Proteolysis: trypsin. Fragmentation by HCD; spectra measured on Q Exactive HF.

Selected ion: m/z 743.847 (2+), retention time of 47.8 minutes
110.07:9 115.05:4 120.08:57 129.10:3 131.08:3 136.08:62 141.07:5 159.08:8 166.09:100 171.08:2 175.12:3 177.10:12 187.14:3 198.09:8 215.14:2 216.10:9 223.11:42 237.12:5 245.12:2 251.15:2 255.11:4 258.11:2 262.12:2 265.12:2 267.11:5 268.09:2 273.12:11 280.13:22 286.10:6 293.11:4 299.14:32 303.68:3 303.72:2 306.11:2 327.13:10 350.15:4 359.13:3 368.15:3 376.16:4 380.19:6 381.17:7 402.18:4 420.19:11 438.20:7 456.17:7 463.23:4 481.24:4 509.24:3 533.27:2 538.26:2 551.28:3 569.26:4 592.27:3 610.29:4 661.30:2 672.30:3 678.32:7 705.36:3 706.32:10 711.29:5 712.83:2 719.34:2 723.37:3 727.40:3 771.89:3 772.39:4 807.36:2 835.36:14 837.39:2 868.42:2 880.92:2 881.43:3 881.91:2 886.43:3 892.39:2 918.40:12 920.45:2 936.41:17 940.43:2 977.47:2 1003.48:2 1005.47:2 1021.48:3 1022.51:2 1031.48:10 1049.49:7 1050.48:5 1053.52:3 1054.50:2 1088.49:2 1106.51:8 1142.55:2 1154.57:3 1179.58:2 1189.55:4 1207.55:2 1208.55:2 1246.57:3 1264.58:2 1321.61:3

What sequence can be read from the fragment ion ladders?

In neutral form, the 2+ precursor at m/z 743.847 has a mass of 1485.679 Da.

Reading from the C-terminal end, the y series starts at water plus a proton (19.018):
y1 166.09: +147.07 = F
y2 223.11: +57.02 = G
y3 280.13: +57.02 = G
y4 381.17: +101.04 = T
y5 438.20: +57.03 = G
y6 551.28: +113.08 = L/I
Beyond the last y ion, up to the whole peptide (MH+): 935.41 = a stretch that the mass alone does not identify

b ladder as read from the N-terminus, with a proton (1.007) as the base:
b2 327.13: +326.12 = a mass that would fit Y + Y
b3 456.17: +129.04 = E
b4 569.26: +113.09 = L/I
b5 706.32: +137.06 = H
b6 835.36: +129.04 = E
b7 936.41: +101.05 = T
b8 1049.49: +113.08 = L/I
b9 1106.51: +57.02 = G
b10 1207.55: +101.04 = T
b11 1264.58: +57.03 = G
b12 1321.61: +57.03 = G
The last b ion falls 147.07 short of MH+ minus water, which corresponds to F

Result: <gap 326.12>ELHETLGTGGF, incomplete where a mass is shown. Any L could be I.

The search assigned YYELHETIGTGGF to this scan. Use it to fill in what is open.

Gap 326.12 -> YY (326.127)
The peptide's calculated mass is 1485.678 Da.

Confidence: 99%
Marked peaks: 166.09 [y1+], 136.08 [immonium Y], 120.08 [immonium F], 223.11 [y2+], 299.14 [a2+], 280.13 [y3+], 936.41 [b7+], 835.36 [b6+], 918.40 [b7-H2O+], 273.12 [int GTGG], 420.19 [y5-H2O+], 1031.48 [b8-H2O+], 706.32 [b5+], 327.13 [b2+], 216.10 [int GTG], 110.07 [immonium H], 198.09 [int GTG-H2O], 1106.51 [b9+], 159.08 [int GT], 381.17 [y4+], 1049.49 [b8+], 456.17 [b3+], 678.32 [a5+], 438.20 [y5+], 380.19 [int ELH], 267.11 [int HE], 141.07 [int GT-H2O], 481.24 [int LHET], 293.11 [int YE], 1189.55 [b10-H2O+], 350.15 [int HET-H2O], 115.05 [int GG], 569.26 [b4+], 131.08 [int GT-CO], 551.28 [y6+], 368.15 [int HET], 1246.57 [b11-H2O+], 187.14 [int TI-CO], 1321.61 [b12+], 1208.55 [b10+ isotope], 215.14 [int TI], 807.36 [a6+], 262.12 [y3-H2O+], 1142.55 [y11-H2O+], 1264.58 [b11+], 661.30 [b12++], 265.12 [int YE-CO], 533.27 [y6-H2O+], 251.15 [int LH], 1088.49 [b9-H2O+], 1207.55 [b10+]